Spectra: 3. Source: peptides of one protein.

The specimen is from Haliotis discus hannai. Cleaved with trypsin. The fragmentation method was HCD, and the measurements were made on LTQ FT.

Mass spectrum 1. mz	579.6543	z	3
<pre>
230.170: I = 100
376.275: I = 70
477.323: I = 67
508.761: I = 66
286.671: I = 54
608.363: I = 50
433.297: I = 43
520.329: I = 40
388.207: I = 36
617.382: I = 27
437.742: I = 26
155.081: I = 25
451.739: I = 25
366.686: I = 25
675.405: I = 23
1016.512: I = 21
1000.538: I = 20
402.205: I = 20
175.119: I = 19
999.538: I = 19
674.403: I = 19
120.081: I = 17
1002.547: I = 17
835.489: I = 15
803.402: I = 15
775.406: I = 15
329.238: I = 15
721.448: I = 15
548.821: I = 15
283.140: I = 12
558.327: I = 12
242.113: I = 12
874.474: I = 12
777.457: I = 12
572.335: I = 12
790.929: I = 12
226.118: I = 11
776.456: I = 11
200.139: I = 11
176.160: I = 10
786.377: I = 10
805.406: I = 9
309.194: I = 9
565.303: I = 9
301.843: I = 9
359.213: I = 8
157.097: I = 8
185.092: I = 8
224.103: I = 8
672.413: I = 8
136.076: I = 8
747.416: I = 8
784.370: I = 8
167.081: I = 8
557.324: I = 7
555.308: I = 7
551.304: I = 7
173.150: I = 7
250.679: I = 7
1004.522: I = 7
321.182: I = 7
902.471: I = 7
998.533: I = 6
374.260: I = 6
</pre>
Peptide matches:
* (+229.16)-RADC(+57.02)AVNLMTK(+229.16) (confident, 99%)
Annotation:
| m/z | ion |
|---|---|
| 230.170 | intact tag |
| 376.275 | y1 |
| 477.323 | y2 |
| 508.761 | b7^2 |
| 286.671 | b3^2 |
| 608.363 | y3 |
| 451.739 | b6^2 |
| 366.686 | b4^2 |
| 1016.512 | b7 |
| 402.205 | b5^2 |
| 835.489 | y5 |
| 803.402 | b5 |
| 775.406 | a5 |
| 721.448 | y4 |
| 874.474 | a6 |
| 572.335 | b3 |
| 786.377 | b5-NH3 |
| 565.303 | b8^2 |
| 555.308 | b3-NH3 |
| 902.471 | b6 |

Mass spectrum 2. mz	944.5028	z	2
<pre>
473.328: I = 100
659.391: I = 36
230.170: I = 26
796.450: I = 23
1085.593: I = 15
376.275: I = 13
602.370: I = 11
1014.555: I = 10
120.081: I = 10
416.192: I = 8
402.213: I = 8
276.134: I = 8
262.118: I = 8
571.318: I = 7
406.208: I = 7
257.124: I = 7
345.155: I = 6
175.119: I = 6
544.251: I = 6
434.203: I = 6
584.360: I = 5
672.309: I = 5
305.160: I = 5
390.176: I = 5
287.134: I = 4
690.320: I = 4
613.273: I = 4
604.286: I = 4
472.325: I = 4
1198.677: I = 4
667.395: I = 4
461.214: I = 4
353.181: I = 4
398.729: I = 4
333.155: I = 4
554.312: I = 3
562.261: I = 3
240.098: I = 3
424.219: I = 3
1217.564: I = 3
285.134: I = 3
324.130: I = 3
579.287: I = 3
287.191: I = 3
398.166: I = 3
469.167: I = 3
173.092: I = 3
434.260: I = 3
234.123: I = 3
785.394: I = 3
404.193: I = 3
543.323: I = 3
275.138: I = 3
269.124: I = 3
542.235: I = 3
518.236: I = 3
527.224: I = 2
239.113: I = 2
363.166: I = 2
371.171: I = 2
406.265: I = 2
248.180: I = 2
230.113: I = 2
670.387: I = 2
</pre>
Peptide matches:
* TAGGFQQIAAFHGEPK(+229.16) (confident, 99%)
Annotation:
| m/z | ion |
|---|---|
| 473.328 | y2 |
| 659.391 | y4 |
| 230.170 | intact tag |
| 796.450 | y5 |
| 1085.593 | y8 |
| 376.275 | y1 |
| 602.370 | y3 |
| 1014.555 | y7 |
| 120.081 | immonium F |
| 416.192 | b5-H2O |
| 276.134 | int. FQ |
| 262.118 | int. GGF |
| 406.208 | a5 |
| 257.124 | int. QQ |
| 544.251 | b6-H2O |
| 434.203 | b5 |
| 584.360 | y3-H2O |
| 672.309 | b7-H2O |
| 390.176 | int. GGFQ |
| 287.134 | b4 |
| 690.320 | b7 |
| 1198.677 | y9 |
| 461.214 | int. GFQQ |
| 333.155 | int. GFQ |
| 562.261 | b6 |
| 285.134 | int. FH |
| 324.130 | int. HGE |
| 173.092 | b2 |
| 785.394 | b8-H2O |
| 404.193 | int. FQQ |
| 269.124 | b4-H2O |
| 230.113 | b3 |

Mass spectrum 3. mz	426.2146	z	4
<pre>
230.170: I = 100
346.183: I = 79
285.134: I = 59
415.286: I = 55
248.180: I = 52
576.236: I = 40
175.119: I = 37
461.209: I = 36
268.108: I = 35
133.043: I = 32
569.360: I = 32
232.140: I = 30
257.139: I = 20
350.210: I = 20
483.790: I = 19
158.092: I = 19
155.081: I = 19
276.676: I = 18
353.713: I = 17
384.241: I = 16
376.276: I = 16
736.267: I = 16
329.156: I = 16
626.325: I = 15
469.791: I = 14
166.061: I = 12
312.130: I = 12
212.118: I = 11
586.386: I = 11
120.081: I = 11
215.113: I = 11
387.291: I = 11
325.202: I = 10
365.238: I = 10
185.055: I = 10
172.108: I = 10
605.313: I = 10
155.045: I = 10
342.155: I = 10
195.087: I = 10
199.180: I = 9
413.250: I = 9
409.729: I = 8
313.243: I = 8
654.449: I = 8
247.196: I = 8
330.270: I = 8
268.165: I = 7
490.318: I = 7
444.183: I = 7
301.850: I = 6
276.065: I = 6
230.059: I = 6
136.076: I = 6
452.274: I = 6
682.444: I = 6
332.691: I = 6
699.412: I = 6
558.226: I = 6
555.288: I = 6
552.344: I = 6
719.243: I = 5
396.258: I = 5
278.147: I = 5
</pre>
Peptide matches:
* FHGK(+229.16)PGLC(+57.02)DDNGR (confident, 99%)
Annotation:
| m/z | ion |
|---|---|
| 230.170 | intact tag |
| 346.183 | y3 |
| 285.134 | b2 |
| 576.236 | y5 |
| 175.119 | y1 |
| 461.209 | y4 |
| 133.043 | immonium C(cam) |
| 569.360 | int. GK(+229.16)PG |
| 232.140 | y2 |
| 257.139 | a2 |
| 350.210 | b4^2 |
| 483.790 | b7^2 |
| 158.092 | y1-NH3 |
| 736.267 | y6 |
| 329.156 | y3-NH3 |
| 120.081 | immonium F |
| 215.113 | y2-NH3 |
| 342.155 | b3 |
| 268.165 | int. PGL |
| 444.183 | y4-NH3 |
| 699.412 | b4 |
| 558.226 | y5-H2O |
| 555.288 | b8-NH3^2 |
| 552.344 | int. HGK(+229.16) |
| 719.243 | y6-NH3 |

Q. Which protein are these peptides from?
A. Hemocyanin type 2 (A0A7R6MNQ8).